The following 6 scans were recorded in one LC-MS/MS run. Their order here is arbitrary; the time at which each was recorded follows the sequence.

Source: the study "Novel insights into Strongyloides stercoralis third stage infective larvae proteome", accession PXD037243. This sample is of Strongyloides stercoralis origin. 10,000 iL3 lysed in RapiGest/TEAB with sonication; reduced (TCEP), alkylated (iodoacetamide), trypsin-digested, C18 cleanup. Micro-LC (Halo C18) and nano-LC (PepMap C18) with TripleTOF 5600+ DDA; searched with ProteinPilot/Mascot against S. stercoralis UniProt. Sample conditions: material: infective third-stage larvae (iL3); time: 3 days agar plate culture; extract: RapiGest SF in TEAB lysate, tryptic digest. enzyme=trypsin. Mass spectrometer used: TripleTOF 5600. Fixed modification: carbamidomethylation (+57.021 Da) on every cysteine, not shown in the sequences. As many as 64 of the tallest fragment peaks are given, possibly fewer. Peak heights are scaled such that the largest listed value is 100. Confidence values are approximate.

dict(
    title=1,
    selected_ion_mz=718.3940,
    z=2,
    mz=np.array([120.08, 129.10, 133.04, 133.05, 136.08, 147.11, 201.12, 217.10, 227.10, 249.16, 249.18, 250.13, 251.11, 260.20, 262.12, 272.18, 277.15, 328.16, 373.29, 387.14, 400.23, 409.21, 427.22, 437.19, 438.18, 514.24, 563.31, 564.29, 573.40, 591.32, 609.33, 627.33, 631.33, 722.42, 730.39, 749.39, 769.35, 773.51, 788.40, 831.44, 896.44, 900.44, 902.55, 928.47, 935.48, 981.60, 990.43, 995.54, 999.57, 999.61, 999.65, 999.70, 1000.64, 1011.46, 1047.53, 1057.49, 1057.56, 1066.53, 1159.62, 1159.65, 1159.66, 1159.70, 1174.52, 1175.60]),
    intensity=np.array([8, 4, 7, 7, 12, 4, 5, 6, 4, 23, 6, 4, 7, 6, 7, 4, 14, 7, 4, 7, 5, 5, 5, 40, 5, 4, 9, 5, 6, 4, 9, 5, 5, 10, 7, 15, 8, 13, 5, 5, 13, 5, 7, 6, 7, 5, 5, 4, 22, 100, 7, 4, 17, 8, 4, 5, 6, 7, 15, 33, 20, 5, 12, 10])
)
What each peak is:
129.10 → y1-H2O
136.08 → imm. Y
147.11 → y1
201.12 → int TV
227.10 → int PE
249.16 → a2
260.20 → y2
277.15 → b2
387.14 → int CPE
427.22 → int PETV
437.19 → b3
573.40 → y5
627.33 → int PETVSL
773.51 → y7
902.55 → y8
981.60 → y9-H2O
999.61 → y9
1159.65 → y10
Suggested sequence: YLCPETVSLIIK
Probability correct: 99%
Also possible: none
Elution time: 16.6 minutes

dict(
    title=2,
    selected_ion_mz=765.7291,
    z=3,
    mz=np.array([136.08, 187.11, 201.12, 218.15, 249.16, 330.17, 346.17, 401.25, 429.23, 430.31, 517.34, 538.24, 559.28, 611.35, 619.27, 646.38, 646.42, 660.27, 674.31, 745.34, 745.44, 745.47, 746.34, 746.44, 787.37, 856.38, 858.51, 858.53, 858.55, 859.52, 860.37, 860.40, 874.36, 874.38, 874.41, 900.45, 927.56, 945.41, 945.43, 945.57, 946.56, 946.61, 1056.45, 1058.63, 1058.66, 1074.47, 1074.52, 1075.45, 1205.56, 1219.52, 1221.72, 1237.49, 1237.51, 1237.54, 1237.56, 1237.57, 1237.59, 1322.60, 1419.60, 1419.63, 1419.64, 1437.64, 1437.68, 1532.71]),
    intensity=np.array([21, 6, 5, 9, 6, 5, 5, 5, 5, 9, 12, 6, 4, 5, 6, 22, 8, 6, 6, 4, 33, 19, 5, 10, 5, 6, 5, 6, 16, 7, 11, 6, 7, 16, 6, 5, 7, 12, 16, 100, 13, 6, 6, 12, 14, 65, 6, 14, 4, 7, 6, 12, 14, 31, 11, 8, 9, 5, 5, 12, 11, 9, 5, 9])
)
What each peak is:
136.08 → imm. Y
187.11 → a2
218.15 → y2
330.17 → int ESL
430.31 → y4
517.34 → y5
559.28 → b5
611.35 → y11 2+
619.27 → b11 2+
646.38 → y6
674.31 → b6
745.34 → b7
745.44 → y7
856.38 → b8-H2O
858.53 → y8
874.38 → b8
927.56 → y9-H2O
945.41 → b9
945.57 → y9
1056.45 → b10-H2O
1058.63 → y10
1074.47 → b10
1219.52 → b11-H2O
1221.72 → y11
1237.51 → b11
1419.63 → b13-H2O
1437.64 → b13
1532.71 → b14-H2O
Suggested sequence: DVSKEDAEAEYISLVESLVAK
Probability correct: 99%
Also possible: none
Elution time: 21.4 minutes

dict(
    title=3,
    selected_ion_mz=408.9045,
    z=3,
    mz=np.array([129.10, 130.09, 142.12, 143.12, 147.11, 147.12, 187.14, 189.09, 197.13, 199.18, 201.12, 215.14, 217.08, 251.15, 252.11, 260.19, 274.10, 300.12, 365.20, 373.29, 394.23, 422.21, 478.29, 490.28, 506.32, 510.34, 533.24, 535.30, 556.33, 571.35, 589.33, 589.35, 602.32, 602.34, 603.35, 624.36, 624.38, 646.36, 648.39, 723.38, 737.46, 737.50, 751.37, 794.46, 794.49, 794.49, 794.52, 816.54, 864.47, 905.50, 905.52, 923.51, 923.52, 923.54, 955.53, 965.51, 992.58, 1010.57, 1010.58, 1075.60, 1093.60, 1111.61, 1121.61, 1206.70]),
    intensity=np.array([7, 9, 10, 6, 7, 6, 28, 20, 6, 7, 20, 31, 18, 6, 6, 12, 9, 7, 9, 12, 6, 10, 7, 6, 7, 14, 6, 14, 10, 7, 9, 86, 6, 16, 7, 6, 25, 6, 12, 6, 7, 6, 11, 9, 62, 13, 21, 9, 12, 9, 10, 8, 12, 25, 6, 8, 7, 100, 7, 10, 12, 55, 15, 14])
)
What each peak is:
130.09 → y1-NH3
187.14 → y3 2+
189.09 → int TS
197.13 → b2-H2O
215.14 → b2
217.08 → int SE
251.15 → int HL
252.11 → int NH
260.19 → y2
365.20 → int INH
373.29 → y3
510.34 → y4
624.38 → y5
794.49 → y7
905.52 → y8-H2O
923.54 → y8
965.51 → b9
1010.57 → y9
1093.60 → y10-H2O
1111.61 → y10
Suggested sequence: LTSEGINHLLK
Probability correct: 99%
Also possible: none
Elution time: 11.1 minutes

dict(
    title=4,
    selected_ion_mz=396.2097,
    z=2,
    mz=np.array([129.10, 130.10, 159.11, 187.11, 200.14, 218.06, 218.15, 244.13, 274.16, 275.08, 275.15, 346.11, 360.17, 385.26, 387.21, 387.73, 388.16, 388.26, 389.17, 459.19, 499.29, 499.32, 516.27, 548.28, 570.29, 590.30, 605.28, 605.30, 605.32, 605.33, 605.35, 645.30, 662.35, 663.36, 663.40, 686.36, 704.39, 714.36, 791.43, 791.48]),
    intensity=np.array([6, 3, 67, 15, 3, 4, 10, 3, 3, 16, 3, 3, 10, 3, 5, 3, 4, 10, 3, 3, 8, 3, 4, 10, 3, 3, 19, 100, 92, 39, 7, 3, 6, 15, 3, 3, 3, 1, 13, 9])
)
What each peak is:
159.11 → a2
187.11 → b2
200.14 → y2-H2O
218.06 → int GC
218.15 → y2
244.13 → b3
275.08 → int GCG
387.21 → p-H2O 2+
388.16 → int GCGI
388.26 → y4
548.28 → y5
605.32 → y6
645.30 → b7
704.39 → y7
Suggested sequence: SVGCGIAK
Probability correct: 99%
Also possible: none
Elution time: 5.2 minutes

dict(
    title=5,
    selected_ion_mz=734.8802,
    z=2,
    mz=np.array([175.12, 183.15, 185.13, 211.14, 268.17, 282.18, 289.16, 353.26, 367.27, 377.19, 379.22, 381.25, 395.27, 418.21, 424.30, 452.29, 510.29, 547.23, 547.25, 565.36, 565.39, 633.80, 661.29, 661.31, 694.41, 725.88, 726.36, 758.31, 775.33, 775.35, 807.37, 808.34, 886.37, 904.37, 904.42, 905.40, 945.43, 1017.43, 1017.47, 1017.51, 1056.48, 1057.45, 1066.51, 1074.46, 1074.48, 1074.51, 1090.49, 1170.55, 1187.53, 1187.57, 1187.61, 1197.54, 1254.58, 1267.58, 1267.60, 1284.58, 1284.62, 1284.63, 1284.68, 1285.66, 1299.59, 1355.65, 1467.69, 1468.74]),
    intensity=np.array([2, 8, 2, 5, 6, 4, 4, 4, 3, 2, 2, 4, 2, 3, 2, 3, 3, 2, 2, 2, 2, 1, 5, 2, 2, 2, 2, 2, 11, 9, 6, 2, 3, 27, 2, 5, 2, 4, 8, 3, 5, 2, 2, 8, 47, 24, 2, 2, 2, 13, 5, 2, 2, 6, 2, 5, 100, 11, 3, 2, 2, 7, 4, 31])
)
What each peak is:
175.12 → y1
185.13 → b2
211.14 → int PL
268.17 → int PLG
282.18 → b3
289.16 → y2
367.27 → a4
381.25 → int PLGL
395.27 → b4
418.21 → y3
424.30 → a5
452.29 → b5
510.29 → int PLGLE
547.25 → y4
633.80 → y11-H2O 2+
661.29 → y5
694.41 → b7
725.88 → p-H2O 2+
726.36 → p-NH3 2+
758.31 → y6-NH3
775.33 → y6
886.37 → y7-H2O
904.37 → y7
1017.47 → y8
1056.48 → y9-H2O
1057.45 → y9-NH3
1074.48 → y9
1170.55 → y10-NH3
1187.57 → y10
1267.58 → y11-NH3
1284.62 → y11
1355.65 → y12
1468.74 → p
Suggested sequence: LAPLGLENNEENR
Probability correct: 99%
Also possible: none
Elution time: 11.3 minutes

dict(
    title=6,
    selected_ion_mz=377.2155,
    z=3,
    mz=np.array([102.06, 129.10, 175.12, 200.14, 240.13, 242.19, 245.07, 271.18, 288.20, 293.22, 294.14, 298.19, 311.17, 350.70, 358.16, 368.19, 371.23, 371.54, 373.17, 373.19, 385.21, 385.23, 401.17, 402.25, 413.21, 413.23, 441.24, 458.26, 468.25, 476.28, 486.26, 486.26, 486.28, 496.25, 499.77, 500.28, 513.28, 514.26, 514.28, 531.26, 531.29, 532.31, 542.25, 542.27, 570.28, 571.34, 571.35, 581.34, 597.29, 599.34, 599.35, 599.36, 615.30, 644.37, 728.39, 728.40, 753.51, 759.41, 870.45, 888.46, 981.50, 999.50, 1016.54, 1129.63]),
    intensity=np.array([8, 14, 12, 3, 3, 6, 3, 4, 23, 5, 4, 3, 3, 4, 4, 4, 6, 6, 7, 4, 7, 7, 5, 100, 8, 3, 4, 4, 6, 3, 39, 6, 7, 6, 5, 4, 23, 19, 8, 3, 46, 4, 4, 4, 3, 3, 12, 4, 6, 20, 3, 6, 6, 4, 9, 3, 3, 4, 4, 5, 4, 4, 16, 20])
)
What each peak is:
102.06 → imm. E
175.12 → y1
242.19 → b2
271.18 → y2-NH3
288.20 → y2
358.16 → int EDL
371.23 → b3
371.54 → p-NH3 3+
385.21 → y3-NH3
402.25 → y3
413.21 → b7-NH3 2+
468.25 → b4-H2O
486.26 → b4
499.77 → y8-H2O 2+
513.28 → y4-H2O
514.26 → y4-NH3
531.29 → y4
571.35 → a5
581.34 → b5-H2O
599.34 → b5
644.37 → y5
728.39 → b6
759.41 → y6
999.50 → y8-NH3
1016.54 → y8
1129.63 → p
Suggested sequence: LKEDLENLR
Probability correct: 99%
Also possible: none
Elution time: 9.7 minutes